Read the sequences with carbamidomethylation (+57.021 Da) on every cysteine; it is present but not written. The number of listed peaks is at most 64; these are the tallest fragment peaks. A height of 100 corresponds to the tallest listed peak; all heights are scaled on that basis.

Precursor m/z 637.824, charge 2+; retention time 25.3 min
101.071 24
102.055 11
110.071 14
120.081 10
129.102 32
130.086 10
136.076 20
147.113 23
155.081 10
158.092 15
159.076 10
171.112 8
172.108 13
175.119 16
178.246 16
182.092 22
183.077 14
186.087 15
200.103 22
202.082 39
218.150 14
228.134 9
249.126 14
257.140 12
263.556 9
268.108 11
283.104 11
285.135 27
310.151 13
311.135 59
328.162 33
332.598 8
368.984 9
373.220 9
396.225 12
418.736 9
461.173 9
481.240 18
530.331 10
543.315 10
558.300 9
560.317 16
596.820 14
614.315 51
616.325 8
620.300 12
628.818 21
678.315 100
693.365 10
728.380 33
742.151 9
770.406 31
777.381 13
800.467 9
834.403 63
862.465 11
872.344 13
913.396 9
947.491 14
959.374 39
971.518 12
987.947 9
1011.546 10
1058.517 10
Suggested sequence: QAQIGVPTM[+15.9949]N[+0.9840]AK, strong, 95%
Mods: oxidation on M9 and deamidation on N10
Formula: C53H91N15O19S
Measured neutral mass: 1273.633 Da
Assigned peaks: 147.113: y1 | 218.150: y2 | 678.315: y6 | 777.381: y7 | 834.403: y8 | 947.491: y9 | 200.103: b2 | 328.162: b3 | 129.102: y1-H2O | 130.086: y1-NH3 | 614.315: y6-CH4SO | 770.406: y8-CH4SO | 1011.546: y10-CH4SO | 1058.517: y10-NH3 | 182.092: b2-H2O | 183.077: b2-NH3 | 310.151: b3-H2O | 311.135: b3-NH3 | 481.240: b5-NH3 | 101.071: a1 | 172.108: a2 | 628.818: precursor-H2O++ | 171.112: int(IG) | 461.173: int(PTM[+15.9949]N[+0.9840])

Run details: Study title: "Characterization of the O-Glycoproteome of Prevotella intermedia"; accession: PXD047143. Material from Prevotella intermedia ATCC 25611 = DSM 20706 was analysed. Sample details: strain: ATCC 25611. Digest: trypsin. Recorded on Orbitrap Fusion Lumos.